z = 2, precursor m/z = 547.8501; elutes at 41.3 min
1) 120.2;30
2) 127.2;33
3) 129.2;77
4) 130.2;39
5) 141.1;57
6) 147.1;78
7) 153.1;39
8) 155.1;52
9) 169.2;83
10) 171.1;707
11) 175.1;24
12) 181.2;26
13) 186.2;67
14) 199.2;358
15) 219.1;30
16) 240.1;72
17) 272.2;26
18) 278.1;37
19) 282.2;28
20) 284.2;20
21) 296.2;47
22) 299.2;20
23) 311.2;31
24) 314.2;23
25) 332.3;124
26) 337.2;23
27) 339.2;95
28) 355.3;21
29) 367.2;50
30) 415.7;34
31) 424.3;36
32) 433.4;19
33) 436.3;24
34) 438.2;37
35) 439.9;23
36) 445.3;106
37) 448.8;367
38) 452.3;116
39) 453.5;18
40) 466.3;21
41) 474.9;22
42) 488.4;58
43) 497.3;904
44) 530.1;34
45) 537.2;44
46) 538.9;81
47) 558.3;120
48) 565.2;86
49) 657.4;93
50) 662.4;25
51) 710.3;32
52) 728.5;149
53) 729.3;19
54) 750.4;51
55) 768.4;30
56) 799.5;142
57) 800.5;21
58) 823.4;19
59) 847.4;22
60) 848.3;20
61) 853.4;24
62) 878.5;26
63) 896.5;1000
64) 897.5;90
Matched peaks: 147.1 y1 +K | 332.3 y2 +K[Carbamidomethyl] | 445.3 y3 +L | 558.3 y4 +L | 657.4 y5 +V | 728.5 y6 +A | 799.5 y7 +A | 896.5 y8 +P | 448.8 y8(2+) | 497.3 y9(2+) +P | 199.2 b2 +TP | 296.2 b3 +P | 367.2 b4 +A | 438.2 b5 +A | 537.2 b6 +V | 129.2 y1-H2O | 314.2 y2-H2O | 181.2 b2-H2O | 278.1 b3-H2O | 171.1 a2 | 339.2 a4 | 538.9 precursor-H2O(2+) | 729.3 y6 isotope | 800.5 y7 isotope | 897.5 y8 isotope
Best candidate: TPPAAVLLK[Carbamidomethyl]K 90%
Monoisotopic mass: 1093.6859 Da
Explained intensity: 77%

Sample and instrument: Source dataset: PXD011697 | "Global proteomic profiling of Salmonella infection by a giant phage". Source species: Salmonella phage SPN3US. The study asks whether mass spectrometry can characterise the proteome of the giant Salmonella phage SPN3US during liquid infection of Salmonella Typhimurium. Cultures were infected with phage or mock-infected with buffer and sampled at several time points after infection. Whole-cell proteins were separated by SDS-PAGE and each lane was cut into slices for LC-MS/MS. Recorded for this sample: material: cells; medium: M9CA medium with glucose. Digestion of the proteins employed trypsin. Source instrument: Orbitrap Fusion Lumos. Low-resolution MS/MS; allow 0.5 m/z on fragment masses.